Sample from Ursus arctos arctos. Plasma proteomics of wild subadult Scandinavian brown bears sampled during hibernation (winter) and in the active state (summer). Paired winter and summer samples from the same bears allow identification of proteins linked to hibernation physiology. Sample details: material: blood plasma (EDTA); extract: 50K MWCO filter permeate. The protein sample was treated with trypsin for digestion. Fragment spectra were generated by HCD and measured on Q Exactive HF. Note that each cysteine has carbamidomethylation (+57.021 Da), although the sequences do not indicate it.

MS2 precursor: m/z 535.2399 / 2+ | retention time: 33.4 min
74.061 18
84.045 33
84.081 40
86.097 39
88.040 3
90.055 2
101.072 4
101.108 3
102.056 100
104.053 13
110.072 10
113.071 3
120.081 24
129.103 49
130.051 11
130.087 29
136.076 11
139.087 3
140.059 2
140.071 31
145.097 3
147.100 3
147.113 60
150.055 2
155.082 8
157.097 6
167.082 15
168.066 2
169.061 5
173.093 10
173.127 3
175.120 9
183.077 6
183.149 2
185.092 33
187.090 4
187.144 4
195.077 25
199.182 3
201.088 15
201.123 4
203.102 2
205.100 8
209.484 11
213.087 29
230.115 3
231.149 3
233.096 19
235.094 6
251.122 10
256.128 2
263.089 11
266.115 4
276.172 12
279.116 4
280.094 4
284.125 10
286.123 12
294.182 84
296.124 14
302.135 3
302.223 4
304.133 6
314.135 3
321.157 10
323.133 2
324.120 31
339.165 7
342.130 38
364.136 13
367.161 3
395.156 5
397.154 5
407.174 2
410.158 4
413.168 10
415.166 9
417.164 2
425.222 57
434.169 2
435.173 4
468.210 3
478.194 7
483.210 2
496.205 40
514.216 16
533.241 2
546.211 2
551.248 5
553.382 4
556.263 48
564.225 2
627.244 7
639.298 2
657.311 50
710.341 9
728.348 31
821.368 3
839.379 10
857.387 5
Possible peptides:
* [Gln->pyro-Glu]-QTEATMMFK 99%
PTMs: cyclisation to pyroglutamate on the N-terminus | Intensity explained: 78% | Cleavages seen: 7 of 8 | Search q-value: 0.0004
Annotated peaks:
  74.061 imm(T)
  84.045 a1
  84.081 imm(K-NH3)
  101.072 imm(Q)
  101.108 imm(K)
  102.056 imm(E)
  104.053 imm(M)
  120.081 imm(F)
  129.103 y1-H2O
  130.087 y1-NH3
  145.097 internal AT-CO
  147.113 y1
  155.082 internal AT-H2O
  173.093 internal AT
  183.077 internal EA-H2O
  185.092 a2
  195.077 b2-H2O
  201.088 internal EA
  205.100 internal TM-CO
  213.087 b2
  233.096 internal TM
  235.094 internal MM-CO
  251.122 internal MF-CO
  263.089 internal MM
  276.172 y2-H2O
  279.116 internal MF
  284.125 internal TEA-H2O
  286.123 internal ATM-H2O
  294.182 y2
  302.135 internal TEA
  304.133 internal ATM
  314.135 a3
  324.120 b3-H2O
  342.130 b3
  364.136 internal TMM
  395.156 b4-H2O
  410.158 internal MMF
  413.168 b4
  425.222 y3
  435.173 internal ATMM
  496.205 b5-H2O
  514.216 b5
  556.263 y4
  627.244 b6-H2O
  639.298 y5-H2O
  657.311 y5
  710.341 y6-H2O
  728.348 y6
  839.379 y7-H2O
  857.387 y7